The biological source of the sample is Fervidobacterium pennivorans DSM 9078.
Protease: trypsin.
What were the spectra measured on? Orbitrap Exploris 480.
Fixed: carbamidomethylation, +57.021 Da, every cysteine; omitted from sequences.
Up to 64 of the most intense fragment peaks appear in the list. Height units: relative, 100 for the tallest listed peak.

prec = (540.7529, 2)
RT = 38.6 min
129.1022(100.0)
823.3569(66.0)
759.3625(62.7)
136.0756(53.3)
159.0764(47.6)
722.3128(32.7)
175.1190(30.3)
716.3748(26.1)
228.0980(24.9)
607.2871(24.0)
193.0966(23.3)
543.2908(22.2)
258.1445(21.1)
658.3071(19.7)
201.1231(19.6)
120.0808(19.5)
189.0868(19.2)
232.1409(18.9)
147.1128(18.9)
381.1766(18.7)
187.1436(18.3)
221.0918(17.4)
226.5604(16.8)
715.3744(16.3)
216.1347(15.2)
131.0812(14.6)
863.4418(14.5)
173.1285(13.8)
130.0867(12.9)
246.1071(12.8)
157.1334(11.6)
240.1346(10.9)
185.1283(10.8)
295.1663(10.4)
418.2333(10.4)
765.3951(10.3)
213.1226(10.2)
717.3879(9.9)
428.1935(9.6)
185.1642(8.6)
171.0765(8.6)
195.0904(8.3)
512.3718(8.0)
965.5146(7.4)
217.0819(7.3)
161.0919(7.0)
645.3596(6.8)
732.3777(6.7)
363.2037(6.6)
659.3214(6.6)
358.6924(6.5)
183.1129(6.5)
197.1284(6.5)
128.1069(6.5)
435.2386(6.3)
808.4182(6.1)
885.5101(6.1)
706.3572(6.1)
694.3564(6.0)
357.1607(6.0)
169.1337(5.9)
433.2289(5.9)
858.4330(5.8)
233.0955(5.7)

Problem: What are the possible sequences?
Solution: TGVTDGDM(+15.99)LR
Probability correct: 99%

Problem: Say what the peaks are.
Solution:
131.0812  a2
159.0764  b2
175.1190  y1
240.1346  b3-H2O
258.1445  b3
435.2386  y3
543.2908  y5-CH4SO
607.2871  y5
722.3128  y6
759.3625  y7-CH4SO
823.3569  y7
858.4330  y8-CH4SO

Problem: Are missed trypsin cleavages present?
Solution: None.

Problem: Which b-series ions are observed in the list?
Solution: b2 and b3.